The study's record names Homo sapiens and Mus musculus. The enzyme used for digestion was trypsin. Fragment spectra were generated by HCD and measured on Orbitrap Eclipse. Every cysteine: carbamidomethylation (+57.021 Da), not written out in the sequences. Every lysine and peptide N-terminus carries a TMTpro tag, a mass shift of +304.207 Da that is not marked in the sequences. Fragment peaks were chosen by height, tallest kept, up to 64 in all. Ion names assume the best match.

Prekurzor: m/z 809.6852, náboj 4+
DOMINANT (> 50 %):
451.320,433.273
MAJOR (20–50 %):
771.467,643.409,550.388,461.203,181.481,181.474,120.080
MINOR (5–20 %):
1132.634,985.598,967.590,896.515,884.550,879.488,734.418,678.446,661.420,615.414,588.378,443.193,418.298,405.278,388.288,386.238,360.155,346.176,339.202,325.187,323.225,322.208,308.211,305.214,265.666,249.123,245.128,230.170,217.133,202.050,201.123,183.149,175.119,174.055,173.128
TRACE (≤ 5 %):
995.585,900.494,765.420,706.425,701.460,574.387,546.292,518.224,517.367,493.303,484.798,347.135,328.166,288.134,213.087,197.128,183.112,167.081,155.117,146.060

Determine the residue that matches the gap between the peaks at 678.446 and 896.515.
The gap amounts to 218.069; the matching residue is tryptophan (W) with dioxidation at residue mass 218.069.

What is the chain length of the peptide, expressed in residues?
Peptide length = 22 residues.

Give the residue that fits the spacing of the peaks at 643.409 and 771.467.
The peaks are 128.058 apart, matching glutamine (Q) with residue mass 128.059.

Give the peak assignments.
| m/z | ion |
|---|---|
| 451.320 | y1 |
| 550.388 | y2 |
| 678.446 | y3 |
| 896.515 | y4 |
| 995.585 | y5 |
| 433.273 | b1 |
| 643.409 | b3 |
| 771.467 | b4 |
| 884.550 | b5 |
| 985.598 | b6 |
| 1132.634 | b7 |
| 661.420 | y3-NH3 |
| 879.488 | y4-NH3 |
| 967.590 | b6-H2O |
| 405.278 | a1 |
| 615.414 | a3 |
| 173.128 | internal TV-CO |
| 183.112 | internal TV-H2O |
| 201.123 | internal TV |
| 217.133 | internal PF-CO |
| 245.128 | internal PF |
| 249.123 | internal FT |
| 328.166 | internal PFT-H2O |
| 339.202 | internal PIQ |
| 346.176 | internal PFT |
| 347.135 | internal W[Dioxidation]Q |
| 461.203 | internal PFTD |
| 120.080 | immonium F |
| 305.214 | tag ion |

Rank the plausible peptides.
QPIQITM[Oxidation]PFTDIGTFETVW[Dioxidation]QVK 90%

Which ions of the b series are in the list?
b1, b3, b4, b5, b6 and b7.